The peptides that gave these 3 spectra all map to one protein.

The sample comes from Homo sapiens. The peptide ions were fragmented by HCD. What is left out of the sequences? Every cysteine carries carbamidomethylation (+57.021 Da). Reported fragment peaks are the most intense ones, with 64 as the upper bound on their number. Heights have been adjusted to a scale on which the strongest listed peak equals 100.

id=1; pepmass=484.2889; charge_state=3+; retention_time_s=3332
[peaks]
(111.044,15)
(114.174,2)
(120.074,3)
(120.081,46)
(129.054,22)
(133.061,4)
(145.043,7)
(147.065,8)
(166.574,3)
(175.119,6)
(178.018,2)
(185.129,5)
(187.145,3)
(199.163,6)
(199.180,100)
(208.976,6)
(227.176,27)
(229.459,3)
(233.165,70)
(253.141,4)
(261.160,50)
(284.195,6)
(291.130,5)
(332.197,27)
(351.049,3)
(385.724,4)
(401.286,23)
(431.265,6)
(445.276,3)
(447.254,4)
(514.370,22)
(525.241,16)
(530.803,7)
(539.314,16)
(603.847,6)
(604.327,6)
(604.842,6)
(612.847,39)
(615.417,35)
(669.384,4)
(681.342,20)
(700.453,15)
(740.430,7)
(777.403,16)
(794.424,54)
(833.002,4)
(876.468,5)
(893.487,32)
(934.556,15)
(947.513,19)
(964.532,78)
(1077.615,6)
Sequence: LLFLAVLRPHTGN [99%]
Peak labels: {"F immonium": 120.081, "y1": 133.061, "int. LA": 185.129, "a2": 199.180, "b2": 227.176, "int. LF-CO": 233.165, "int. LF": 261.160, "int. LAV": 284.195, "y3": 291.130, "int. FLA": 332.197, "int. FLAV": 431.265, "y8^2": 447.254, "y5": 525.241, "y10-NH3^2": 530.803, "y10^2": 539.314, "y11-H2O^2": 603.847, "y11-NH3^2": 604.327, "y11^2": 612.847, "y12^2": 669.384, "y6": 681.342, "y7-NH3": 777.403, "y7": 794.424, "y8-NH3": 876.468, "y8": 893.487, "y9-NH3": 947.513, "y9": 964.532, "y10": 1077.615}

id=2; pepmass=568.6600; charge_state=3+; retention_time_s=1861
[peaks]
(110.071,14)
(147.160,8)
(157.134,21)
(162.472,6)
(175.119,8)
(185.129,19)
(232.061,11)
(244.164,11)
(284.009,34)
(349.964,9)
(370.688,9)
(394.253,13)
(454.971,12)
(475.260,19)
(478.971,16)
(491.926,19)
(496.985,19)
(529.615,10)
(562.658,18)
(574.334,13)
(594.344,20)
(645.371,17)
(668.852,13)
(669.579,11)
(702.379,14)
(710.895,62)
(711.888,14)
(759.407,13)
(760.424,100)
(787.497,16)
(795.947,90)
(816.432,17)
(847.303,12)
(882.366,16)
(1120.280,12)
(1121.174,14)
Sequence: LAVLRPHTGNAVTAQR [99%]
Peak labels: {"H immonium": 110.071, "a2": 157.134, "y1": 175.119, "b2": 185.129, "b7^2": 394.253, "y4": 475.260, "precursor-H2O^3": 562.658, "y5": 574.334, "y6": 645.371, "y13-NH3^2": 702.379, "y13^2": 710.895, "y7": 759.407, "y14^2": 760.424, "b7": 787.497, "y15^2": 795.947, "y8": 816.432}

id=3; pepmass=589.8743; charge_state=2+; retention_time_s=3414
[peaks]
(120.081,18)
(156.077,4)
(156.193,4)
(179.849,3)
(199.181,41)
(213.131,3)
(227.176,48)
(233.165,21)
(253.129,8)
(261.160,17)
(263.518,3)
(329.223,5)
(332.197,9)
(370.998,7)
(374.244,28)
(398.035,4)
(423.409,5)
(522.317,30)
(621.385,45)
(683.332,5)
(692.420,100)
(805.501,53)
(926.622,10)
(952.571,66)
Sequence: LLFLAVLRPH [99%]
Peak labels: {"F immonium": 120.081, "y1": 156.077, "a2": 199.181, "b2": 227.176, "int. LF-CO": 233.165, "y2": 253.129, "int. LF": 261.160, "int. FLA": 332.197, "b3": 374.244, "y4": 522.317, "y5": 621.385, "y6": 692.420, "y7": 805.501, "b8": 926.622, "y8": 952.571}

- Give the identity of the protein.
  Glycosyltransferase 1 domain-containing protein 1 (GLT1D1, Q96MS3).

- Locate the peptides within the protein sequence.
  LLFLAVLRPH (3-12), LLFLAVLRPHTGN (3-15), LAVLRPHTGNAVTAQR (6-21).

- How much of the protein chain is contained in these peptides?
  5% of the sequence (19 out of 346 residues).